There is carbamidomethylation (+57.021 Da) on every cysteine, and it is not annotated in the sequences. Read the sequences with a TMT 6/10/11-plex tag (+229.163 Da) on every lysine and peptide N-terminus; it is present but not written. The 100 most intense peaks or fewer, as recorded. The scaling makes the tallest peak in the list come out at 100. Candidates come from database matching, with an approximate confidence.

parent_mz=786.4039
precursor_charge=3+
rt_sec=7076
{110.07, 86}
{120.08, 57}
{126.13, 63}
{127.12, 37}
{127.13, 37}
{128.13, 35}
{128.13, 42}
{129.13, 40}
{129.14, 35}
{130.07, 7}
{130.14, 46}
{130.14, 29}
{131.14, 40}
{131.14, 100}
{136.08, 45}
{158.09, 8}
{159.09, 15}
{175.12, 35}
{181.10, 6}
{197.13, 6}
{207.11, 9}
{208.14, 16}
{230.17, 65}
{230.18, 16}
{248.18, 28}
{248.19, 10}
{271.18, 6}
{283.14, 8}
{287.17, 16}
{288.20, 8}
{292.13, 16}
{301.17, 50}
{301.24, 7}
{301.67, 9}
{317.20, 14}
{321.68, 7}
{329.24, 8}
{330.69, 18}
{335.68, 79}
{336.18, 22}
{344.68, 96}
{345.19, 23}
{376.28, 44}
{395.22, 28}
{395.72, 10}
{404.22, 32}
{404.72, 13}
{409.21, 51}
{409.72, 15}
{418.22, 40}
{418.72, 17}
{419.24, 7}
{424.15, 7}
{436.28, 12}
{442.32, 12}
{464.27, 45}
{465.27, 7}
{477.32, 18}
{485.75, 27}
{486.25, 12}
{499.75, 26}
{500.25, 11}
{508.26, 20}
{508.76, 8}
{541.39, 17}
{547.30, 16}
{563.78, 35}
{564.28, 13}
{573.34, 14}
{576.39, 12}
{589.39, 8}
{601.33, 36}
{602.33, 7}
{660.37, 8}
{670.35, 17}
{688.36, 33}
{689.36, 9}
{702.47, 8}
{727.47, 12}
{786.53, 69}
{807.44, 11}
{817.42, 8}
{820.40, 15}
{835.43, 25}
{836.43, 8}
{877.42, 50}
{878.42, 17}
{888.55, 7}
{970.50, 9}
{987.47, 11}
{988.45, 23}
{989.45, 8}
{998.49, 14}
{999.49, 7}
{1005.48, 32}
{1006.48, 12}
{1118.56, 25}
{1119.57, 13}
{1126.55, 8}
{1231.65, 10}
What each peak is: 175.12 [y1] | 288.20 [y2] | 419.24 [y3] | 547.30 [y4] | 820.40 [y7] | 877.42 [y8] | 1005.48 [y9] | 1118.56 [y10] | 1231.65 [y11] | 317.20 [b1] | 464.27 [b2] | 601.33 [b3] | 301.17 [b3^2] | 688.36 [b4] | 344.68 [b4^2] | 835.43 [b5] | 418.22 [b5^2] | 998.49 [b6] | 499.75 [b6^2] | 1126.55 [b7] | 563.78 [b7^2] | 158.09 [y1-NH3] | 271.18 [y2-NH3] | 987.47 [y9-H2O] | 988.45 [y9-NH3] | 670.35 [b4-H2O] | 335.68 [b4-H2O^2] | 817.42 [b5-H2O] | 409.21 [b5-H2O^2] | 436.28 [a2] | 573.34 [a3] | 660.37 [a4] | 807.44 [a5] | 970.50 [a6] | 292.13 [internal YQ] | 110.07 [immonium H] | 120.08 [immonium F] | 136.08 [immonium Y] | 230.17 [intact tag] | 126.13 [tag reporter] | 127.12 [tag reporter] | 127.13 [tag reporter] | 128.13 [tag reporter] | 128.13 [tag reporter] | 129.13 [tag reporter] | 129.14 [tag reporter] | 130.14 [tag reporter] | 130.14 [tag reporter] | 131.14 [tag reporter] | 131.14 [tag reporter] | 301.67 [b3^2 M+1] | 336.18 [b4-H2O^2 M+1] | 345.19 [b4^2 M+1] | 409.72 [b5-H2O^2 M+1] | 418.72 [b5^2 M+1] | 465.27 [b2 M+1] | 500.25 [b6^2 M+1] | 564.28 [b7^2 M+1] | 602.33 [b3 M+1] | 689.36 [b4 M+1] | 836.43 [b5 M+1] | 878.42 [y8 M+1] | 989.45 [y9-NH3 M+1] | 999.49 [b6 M+1] | 1006.48 [y9 M+1] | 1119.57 [y10 M+1]
Potential peptides:
1) SFHSFYQLLQGGSEQMLR (99%)
PTMs: only the fixed ones | Theoretical neutral mass: 2356.1837 Da | Error: +2.6 ppm | Explained intensity: 77% | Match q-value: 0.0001 | Species: Homo sapiens | Neutral mass: 2356.190 Da | Residues the ladder does not order: G12-E14

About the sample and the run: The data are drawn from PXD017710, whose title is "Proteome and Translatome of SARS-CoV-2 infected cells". Source species: Homo sapiens. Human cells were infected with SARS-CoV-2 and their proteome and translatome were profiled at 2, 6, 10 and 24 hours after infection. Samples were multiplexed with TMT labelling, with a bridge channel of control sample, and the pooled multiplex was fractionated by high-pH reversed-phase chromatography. Sample conditions: run type: fraction series; material: cells; fraction: 8. The protein sample was treated with trypsin for digestion. Setup: Q Exactive HF, HCD.